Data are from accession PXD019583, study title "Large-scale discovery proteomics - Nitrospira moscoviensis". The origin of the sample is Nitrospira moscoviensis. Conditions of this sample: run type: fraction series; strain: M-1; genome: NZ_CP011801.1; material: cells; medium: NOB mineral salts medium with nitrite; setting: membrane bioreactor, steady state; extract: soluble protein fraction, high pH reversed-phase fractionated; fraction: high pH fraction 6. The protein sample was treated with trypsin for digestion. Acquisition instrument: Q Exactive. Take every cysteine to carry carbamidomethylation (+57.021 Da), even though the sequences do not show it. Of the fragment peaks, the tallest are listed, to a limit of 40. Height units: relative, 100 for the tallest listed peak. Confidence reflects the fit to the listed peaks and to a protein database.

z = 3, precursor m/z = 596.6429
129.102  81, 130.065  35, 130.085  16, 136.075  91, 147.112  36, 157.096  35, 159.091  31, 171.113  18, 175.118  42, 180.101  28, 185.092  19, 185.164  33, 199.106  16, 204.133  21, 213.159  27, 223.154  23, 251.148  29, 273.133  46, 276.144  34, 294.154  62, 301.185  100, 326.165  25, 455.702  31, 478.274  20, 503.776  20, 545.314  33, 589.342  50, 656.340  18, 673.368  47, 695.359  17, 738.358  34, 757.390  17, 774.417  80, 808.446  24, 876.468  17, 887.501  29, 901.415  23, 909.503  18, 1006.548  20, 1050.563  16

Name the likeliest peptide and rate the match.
{"GVHLAMEYLTQQNKR": "99%"}

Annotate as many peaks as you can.
129.102 a2, 136.075 imm. Y, 157.096 b2, 175.118 y1, 223.154 internal HL-CO, 251.148 internal HL, 276.144 b3-H2O, 294.154 b3, 478.274 b5, 545.314 y4, 656.340 y5-NH3, 673.368 y5, 738.358 b7, 757.390 y6-NH3, 774.417 y6, 887.501 y7, 901.415 b8, 1050.563 y8

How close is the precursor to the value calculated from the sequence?
We calculate m/z 596.6456, so the error is -4.5 ppm.

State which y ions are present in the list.
y1, y4, y5, y6, y7 and y8.

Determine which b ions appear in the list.
b2, b3, b5, b7 and b8.

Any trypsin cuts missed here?
Missed after K14; count 1.